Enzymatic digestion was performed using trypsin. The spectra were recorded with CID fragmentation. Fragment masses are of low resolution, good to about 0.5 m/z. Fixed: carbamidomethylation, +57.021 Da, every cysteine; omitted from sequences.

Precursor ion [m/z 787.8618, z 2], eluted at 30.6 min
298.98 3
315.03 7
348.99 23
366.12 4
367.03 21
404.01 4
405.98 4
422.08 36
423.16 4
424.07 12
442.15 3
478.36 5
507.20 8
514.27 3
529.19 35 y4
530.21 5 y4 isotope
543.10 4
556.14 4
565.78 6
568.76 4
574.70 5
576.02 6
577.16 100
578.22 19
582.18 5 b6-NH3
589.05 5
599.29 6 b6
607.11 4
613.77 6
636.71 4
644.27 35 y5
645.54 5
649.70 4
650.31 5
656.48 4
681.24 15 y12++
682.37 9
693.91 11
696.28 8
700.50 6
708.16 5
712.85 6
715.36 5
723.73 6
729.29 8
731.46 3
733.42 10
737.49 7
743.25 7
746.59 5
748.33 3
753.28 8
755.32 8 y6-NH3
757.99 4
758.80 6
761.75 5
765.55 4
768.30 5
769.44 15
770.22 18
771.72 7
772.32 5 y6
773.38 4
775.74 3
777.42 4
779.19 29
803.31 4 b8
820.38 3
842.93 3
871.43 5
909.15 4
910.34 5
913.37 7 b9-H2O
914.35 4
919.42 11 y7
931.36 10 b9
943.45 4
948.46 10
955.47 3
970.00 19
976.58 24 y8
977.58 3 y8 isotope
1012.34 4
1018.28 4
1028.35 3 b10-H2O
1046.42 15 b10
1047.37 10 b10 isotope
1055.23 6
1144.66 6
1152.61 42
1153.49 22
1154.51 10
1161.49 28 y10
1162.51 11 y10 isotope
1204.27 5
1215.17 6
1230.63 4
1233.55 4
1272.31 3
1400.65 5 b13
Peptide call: VNEAGQGFQDPQER
Reliability: 0.99
Alternatives: none close
Chemical formula: C65H99N21O25
Mass error: -1.9 ppm
Share of listed intensity explained: 26%
Backbone bonds with an ion: 8 of 13
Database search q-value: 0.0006
Order taken from the database: V1-N2, E3-A4, G5-Q6, P11-E13